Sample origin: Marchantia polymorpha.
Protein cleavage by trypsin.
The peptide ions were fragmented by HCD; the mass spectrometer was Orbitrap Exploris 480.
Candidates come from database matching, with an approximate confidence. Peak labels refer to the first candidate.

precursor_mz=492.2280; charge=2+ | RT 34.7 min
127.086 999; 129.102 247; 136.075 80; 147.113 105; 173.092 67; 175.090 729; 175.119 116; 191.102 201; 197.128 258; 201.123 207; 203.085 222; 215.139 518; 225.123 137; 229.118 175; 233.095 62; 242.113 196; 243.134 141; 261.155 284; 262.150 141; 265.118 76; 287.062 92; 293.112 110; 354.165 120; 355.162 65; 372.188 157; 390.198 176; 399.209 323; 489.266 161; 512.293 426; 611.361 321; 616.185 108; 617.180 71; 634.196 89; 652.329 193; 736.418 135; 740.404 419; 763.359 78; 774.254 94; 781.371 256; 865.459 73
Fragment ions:
mz,ion
147.113,y1
261.155,y2
390.198,y3
489.266,y4
652.329,y5
781.371,y6
203.085,b2
129.102,y1-H2O
372.188,y3-H2O
763.359,y6-H2O
175.090,a2
136.075,Y immonium
Call: AMEYVENK (prob. 0.99)
Precursor mass error: -1.6 ppm | Matched intensity: 32% | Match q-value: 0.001 | Precursor neutral mass: 982.441 Da | Order taken from the database: A1-M2